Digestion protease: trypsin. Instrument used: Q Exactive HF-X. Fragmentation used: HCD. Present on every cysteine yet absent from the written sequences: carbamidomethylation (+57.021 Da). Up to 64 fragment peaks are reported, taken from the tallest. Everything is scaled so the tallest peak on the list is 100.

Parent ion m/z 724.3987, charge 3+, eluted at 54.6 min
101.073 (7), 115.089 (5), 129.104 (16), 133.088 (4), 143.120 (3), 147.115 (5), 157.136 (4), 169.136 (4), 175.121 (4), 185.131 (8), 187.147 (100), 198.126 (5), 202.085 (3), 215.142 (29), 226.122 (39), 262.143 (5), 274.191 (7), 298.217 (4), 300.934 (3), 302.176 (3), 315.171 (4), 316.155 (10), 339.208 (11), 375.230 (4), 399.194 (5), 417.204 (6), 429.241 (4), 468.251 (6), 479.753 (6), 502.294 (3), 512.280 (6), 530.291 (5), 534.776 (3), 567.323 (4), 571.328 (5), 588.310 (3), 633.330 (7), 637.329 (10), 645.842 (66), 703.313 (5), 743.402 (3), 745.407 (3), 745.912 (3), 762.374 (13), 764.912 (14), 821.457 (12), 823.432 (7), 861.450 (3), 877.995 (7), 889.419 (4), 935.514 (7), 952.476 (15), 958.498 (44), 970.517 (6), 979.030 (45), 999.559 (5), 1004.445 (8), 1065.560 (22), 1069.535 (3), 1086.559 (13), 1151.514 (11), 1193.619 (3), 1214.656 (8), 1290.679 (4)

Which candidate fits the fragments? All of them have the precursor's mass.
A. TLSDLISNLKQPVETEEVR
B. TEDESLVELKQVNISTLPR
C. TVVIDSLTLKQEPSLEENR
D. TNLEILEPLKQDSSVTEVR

It is A, TLSDLISNLKQPVETEEVR.

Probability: 99%
Explained peaks: a(2) (187.147) | y(17)²⁺ (979.030) | y(8) (958.498) | internal-QP (226.122) | b(2) (215.142) | y(13)²⁺ (764.912) | y(6) (762.374) | y(9) (1086.559) | y(14)²⁺ (821.457) | internal-LSD (316.155) | y(10) (1214.656) | immonium Q (101.073) | y(5) (633.330) | y(16)²⁺ (935.514) | y(2) (274.191) | y(15)²⁺ (877.995) | b(4) (417.204) | y(17)-NH3²⁺ (970.517) | b(5)-H2O (512.280) | y(8)²⁺ (479.753) | b(4)-H2O (399.194) | internal-QP-CO (198.126) | b(5) (530.291) | internal-ISN (315.171) | internal-LSDL (429.241) | y(1) (175.121) | y(9)-NH3 (1069.535) | y(7) (861.450) | b(3) (302.176) | internal-SN (202.085) | a(5) (502.294) | y(9)-H2O²⁺ (534.776)
Likely interfering peptide: GVPQIEVSFDIDK/2 at m/z 723.89, with y(1) (147.115) | y(2) (262.143) | y(3) (375.230) | y(5) (637.329) | y(7) (823.432) | y(8) (952.476) | y(9) (1065.560) | y(10) (1193.619) | y(11) (1290.679)